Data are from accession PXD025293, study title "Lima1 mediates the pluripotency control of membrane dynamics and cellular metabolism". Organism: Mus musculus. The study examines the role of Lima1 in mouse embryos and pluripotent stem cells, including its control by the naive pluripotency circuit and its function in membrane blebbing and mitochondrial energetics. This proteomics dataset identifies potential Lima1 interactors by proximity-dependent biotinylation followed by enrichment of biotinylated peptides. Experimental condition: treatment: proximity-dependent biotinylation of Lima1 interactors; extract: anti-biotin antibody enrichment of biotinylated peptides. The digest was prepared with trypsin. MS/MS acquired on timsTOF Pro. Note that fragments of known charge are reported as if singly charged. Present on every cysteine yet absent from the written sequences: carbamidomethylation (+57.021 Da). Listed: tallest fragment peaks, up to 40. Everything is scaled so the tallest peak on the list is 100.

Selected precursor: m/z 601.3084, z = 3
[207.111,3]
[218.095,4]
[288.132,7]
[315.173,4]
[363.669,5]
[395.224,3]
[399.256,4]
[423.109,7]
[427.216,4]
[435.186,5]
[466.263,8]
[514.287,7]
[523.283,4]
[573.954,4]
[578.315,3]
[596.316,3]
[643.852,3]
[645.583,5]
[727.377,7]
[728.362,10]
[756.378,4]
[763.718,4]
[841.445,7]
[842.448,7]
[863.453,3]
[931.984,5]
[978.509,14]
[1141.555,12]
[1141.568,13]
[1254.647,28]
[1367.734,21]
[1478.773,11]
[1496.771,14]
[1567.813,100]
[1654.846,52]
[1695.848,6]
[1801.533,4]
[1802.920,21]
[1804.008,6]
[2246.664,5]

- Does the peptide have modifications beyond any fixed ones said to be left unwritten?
  The answer is no.

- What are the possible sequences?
  FSAEIIYHLFDAFTK
Match confidence: 0.99

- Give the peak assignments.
  207.111  a2
288.132  b3-H2O
395.224  y3
435.186  b4
466.263  y4
728.362  y6
841.445  y7
842.448  y7 13C
978.509  y8
1141.568  y9
1254.647  y10
1367.734  y11
1478.773  y12-H2O
1496.771  y12
1567.813  y13
1654.846  y14

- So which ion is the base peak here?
  m/z 1567.813 is due to y13, that is, the last 13 residues (AEIIYHLFDAFTK), charge 1+.

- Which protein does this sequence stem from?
  Eukaryotic translation initiation factor 5B (Eif5b, Q05D44), residues 1053 to 1067.